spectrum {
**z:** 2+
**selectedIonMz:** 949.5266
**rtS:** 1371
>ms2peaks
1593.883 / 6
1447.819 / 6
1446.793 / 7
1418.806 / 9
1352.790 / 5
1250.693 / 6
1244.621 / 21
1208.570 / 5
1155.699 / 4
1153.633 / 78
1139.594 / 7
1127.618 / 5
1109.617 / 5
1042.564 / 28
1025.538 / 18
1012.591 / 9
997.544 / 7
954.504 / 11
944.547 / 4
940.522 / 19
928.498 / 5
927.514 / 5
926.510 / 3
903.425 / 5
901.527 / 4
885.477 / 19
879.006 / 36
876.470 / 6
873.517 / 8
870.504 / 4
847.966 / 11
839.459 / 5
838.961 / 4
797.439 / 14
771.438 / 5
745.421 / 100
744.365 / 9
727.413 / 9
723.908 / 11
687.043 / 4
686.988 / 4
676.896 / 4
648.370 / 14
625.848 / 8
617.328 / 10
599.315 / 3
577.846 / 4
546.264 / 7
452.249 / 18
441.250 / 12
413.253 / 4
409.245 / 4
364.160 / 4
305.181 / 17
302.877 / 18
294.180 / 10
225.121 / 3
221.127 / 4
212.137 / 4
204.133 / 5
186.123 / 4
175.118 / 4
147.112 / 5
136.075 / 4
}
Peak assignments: {"147.112": "y1 +K", "204.133": "y2 +G", "305.181": "y3 +T", "452.249": "y4 +F", "648.370": "y6 +PV", "745.421": "y7 +P", "873.517": "y8 +K", "944.547": "y9 +A", "577.846": "y11++ +PI", "1352.790": "y13 +PT", "676.896": "y13++", "879.006": "y16++ +RTF", "546.264": "b4", "744.365": "b6 +PT", "954.504": "b8 +PI", "1025.538": "b9 +A", "1153.633": "b10 +K", "1250.693": "b11 +P", "625.848": "b11++", "1446.793": "b13 +PV", "723.908": "b13++", "1593.883": "b14 +F", "797.439": "b14++", "847.966": "b15++ +T", "876.470": "b16++ +G", "186.123": "y2-H2O", "727.413": "y7-H2O", "927.514": "y9-NH3", "870.504": "y16-NH3++", "617.328": "b11-NH3++", "838.961": "b15-H2O++", "839.459": "b15-NH3++", "926.510": "a8", "997.544": "a9", "1418.806": "a13", "940.522": "precursor-H2O++", "294.180": "internal PPV", "409.245": "internal PTPI", "441.250": "internal PPVF", "599.315": "internal PPVFTG"}
Call: (+26)-DRTFPTPIAKPPVFTGK
Estimated probability: 0.35
Other candidates: none

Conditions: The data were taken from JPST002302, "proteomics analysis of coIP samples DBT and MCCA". The origin of the sample is Mus musculus. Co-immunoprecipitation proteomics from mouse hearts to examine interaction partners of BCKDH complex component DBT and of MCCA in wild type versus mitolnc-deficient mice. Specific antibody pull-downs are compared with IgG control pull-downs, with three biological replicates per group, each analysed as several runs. Sample conditions: genotype: wild type; treatment: anti-DBT antibody pull-down. Digestion was done with trypsin. For these measurements the instrument was Q Exactive and fragmentation was done by HCD.